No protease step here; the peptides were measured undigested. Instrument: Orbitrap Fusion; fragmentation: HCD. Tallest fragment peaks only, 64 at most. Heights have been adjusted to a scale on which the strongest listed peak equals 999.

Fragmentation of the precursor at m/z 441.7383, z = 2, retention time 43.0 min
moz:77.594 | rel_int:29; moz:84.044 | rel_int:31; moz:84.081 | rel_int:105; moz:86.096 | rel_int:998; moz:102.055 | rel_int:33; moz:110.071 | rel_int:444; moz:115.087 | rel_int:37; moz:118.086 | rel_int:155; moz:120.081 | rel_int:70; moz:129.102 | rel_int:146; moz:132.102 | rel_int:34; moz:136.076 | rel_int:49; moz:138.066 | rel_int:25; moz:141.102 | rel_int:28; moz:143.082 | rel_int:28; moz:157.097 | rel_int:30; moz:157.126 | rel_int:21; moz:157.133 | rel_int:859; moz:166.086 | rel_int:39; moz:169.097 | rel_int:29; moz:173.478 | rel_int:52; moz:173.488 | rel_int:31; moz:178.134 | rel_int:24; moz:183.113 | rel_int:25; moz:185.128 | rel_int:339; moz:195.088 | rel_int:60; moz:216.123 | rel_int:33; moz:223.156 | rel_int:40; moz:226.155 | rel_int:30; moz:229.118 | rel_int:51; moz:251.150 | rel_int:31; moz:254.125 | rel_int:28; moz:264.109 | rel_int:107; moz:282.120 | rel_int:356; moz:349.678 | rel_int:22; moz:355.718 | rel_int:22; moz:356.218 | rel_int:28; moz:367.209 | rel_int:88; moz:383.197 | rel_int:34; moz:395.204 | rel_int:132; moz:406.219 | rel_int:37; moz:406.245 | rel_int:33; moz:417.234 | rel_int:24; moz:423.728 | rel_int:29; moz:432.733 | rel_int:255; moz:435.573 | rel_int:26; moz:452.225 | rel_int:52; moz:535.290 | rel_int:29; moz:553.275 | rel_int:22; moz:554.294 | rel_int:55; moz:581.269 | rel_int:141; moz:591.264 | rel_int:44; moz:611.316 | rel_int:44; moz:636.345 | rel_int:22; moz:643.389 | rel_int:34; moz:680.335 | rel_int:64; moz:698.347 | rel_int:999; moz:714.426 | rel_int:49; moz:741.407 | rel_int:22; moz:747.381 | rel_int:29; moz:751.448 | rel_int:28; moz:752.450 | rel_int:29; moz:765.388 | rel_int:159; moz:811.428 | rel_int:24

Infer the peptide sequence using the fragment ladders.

The precursor has m/z 441.7383 and charge 2+, which gives a neutral mass of 881.462 Da.

Series: y; read from: C-terminus; start: water plus a proton (19.018):
y1 118.086: +99.068 = V
y 417.234: +299.148 = a mass that would fit L/I + W
y 554.294: +137.060 = H
y 611.316: +57.022 = G
y 698.347: +87.031 = S
y 811.428: +113.081 = L/I
Spacing between the final y ion and MH+: 71.04 = A

b ladder, read from the N-terminal end, beginning with a proton (1.007):
b2 185.128: +184.121 = a mass that would fit A + L/I
b 636.345: +451.217 = a gap (residues unknown)
b 765.388: +129.043 = E
Spacing between the final b ion and MH+ minus water: 99.07 = V

Across the two ladders, b 636.345 to the complement of y 417.234: 170.10 = a mass that would fit A + V, or G + L/I

Together the steps give ALSGH[170.10 Da]EV, with each open stretch written as its mass. L stands for leucine or isoleucine, which have the same mass.

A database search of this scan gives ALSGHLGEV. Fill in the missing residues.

LG accounts for the 170.10 gap (calc. 170.106).
Calculated mass 881.461 Da; observed 881.462 Da.

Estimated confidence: confident, 99%
Identified fragments:
m/z 118.086: y1
m/z 417.234: y4
m/z 554.294: y5
m/z 611.316: y6
m/z 698.347: y7
m/z 349.678: y7++
m/z 811.428: y8
m/z 406.219: y8++
m/z 185.128: b2
m/z 636.345: b7
m/z 765.388: b8
m/z 383.197: b8++
m/z 229.118: y2-H2O
m/z 680.335: y7-H2O
m/z 747.381: b8-H2O
m/z 157.133: a2
m/z 432.733: prec-H2O++
m/z 195.088: internal-GH
m/z 223.156: internal-HL-CO
m/z 251.150: internal-HL
m/z 264.109: internal-SGH-H2O
m/z 282.120: internal-SGH
m/z 395.204: internal-LSGH
m/z 84.044: immonium E-H2O
m/z 86.096: immonium L/I
m/z 102.055: immonium E
m/z 110.071: immonium H